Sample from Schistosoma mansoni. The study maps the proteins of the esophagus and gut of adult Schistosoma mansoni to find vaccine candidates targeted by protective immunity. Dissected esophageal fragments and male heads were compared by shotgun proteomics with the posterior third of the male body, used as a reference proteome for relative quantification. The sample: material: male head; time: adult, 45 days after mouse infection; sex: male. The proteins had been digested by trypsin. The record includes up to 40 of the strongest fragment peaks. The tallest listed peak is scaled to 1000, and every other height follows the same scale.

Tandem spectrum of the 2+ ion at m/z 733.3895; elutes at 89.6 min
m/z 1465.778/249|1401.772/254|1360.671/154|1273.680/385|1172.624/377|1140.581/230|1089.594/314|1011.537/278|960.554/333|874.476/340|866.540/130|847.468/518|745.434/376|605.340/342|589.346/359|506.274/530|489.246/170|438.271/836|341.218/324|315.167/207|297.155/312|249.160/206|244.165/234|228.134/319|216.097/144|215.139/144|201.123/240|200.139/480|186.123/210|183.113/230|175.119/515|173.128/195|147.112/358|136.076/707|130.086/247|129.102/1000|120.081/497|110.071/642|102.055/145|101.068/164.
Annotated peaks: imm(E) (102.06), imm(F) (120.08), y1 (175.12), y4-NH3 (489.25), y4 (506.27), y5 (605.34), y7 (847.47), y8 (960.55), y9 (1089.59), y10-CH4SO (1172.62), y11-CH4SO (1273.68), precursor (1465.78)
Possible sequences:
  KTM(+15.99)ELIEVPFSR - near certain
Chemical formula: C65H108N16O20S; Explained intensity: 32%; Backbone bonds with an ion: 6 of 11; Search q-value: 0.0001; Species: Schistosoma mansoni; Order taken from the database: K1-M3, I6-E7, P9-S11
Further peaks fit a co-eluting peptide: NIVEHEGVPGLFR (2+), giving b2 (228.13), y5 (589.35), y7 (745.43), y8 (874.48), y9 (1011.54), y10 (1140.58)